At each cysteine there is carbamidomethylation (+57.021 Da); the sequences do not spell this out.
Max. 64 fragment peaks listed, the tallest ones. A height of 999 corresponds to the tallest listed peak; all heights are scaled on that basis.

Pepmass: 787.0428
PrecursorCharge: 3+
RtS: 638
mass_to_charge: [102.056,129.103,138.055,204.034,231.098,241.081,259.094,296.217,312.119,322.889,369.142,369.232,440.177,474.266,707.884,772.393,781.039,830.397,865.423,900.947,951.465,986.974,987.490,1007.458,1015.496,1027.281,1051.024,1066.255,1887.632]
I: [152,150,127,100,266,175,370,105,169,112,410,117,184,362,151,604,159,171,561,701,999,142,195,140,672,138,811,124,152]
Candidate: EEAGATAADEGRGQAVKEDTTPR
How sure: high, 90%
Chemical formula: C94H155N31O40; Monoisotopic mass: 2358.1048 Da; Backbone bonds with an ion: 9 of 22; Protein match: Testis-specific H1 histone (H1-7, Q75WM6); Species: Homo sapiens; Order taken from the database: A8-D9, G11-D19, T20-R23
Fragment annotation:
| m/z | ion |
|---|---|
| 102.056 | a1+ |
| 231.098 | a2+ |
| 241.081 | b2-H2O+ |
| 259.094 | b2+ |
| 312.119 | b3-H2O+ |
| 369.142 | b4-H2O+ |
| 440.177 | b5-H2O+ |
| 474.266 | y4+ |
| 707.884 | y13++ |
| 772.393 | y14++ |
| 781.039 | precursor-H2O+++ |
| 865.423 | y16++ |
| 900.947 | y17++ |
| 951.465 | y18++ |
| 986.974 | y19++ |
| 1015.496 | y20++ |
| 1051.024 | y21++ |

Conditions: Biological source: Homo sapiens. Conditions of this sample: material: ejaculated spermatozoa. Proteolysis was carried out with trypsin. Ion dissociation was performed by HCD.